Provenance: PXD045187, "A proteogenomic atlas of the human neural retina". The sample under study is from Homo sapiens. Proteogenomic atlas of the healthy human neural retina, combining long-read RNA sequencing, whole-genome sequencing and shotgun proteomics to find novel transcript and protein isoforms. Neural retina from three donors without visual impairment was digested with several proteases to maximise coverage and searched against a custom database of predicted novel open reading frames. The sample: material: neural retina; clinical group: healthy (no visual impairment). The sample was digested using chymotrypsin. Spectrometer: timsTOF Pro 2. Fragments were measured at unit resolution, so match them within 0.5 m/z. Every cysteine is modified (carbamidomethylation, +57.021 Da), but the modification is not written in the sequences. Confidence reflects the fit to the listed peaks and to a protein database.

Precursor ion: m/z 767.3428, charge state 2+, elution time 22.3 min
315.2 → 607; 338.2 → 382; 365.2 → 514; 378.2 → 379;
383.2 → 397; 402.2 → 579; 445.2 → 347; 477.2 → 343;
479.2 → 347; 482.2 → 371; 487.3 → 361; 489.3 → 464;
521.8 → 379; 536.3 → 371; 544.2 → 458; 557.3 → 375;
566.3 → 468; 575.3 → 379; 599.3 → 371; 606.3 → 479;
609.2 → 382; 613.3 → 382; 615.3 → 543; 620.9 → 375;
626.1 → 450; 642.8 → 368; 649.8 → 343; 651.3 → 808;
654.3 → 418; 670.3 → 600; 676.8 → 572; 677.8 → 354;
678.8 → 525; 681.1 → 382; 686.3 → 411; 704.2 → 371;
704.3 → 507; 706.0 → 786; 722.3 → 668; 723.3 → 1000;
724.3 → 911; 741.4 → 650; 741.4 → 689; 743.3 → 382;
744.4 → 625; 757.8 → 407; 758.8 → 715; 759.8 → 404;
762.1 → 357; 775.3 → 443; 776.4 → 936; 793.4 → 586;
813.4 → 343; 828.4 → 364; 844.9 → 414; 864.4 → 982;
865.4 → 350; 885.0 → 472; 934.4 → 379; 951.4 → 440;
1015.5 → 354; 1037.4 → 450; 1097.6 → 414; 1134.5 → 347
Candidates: {"SSYGGQAAAASSLNSY": "very likely"}
PTMs: none
Elemental formula: C64H96N18O26
Theoretical neutral mass: 1532.6743 Da
Intensity explained: 19%
Cleavages seen: 7 of 15
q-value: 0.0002
Precursor neutral mass: 1532.671 Da
Residues the ladder does not order: S1-Y3, G4-A7, S12-L13, N14-Y16
Fragment ions: 338.2 b3 | 383.2 y3 | 651.3 b7 | 670.3 y6 | 722.3 b8 | 741.4 y7 | 793.4 b9 | 864.4 b10 | 865.4 b10 iso1 | 951.4 b11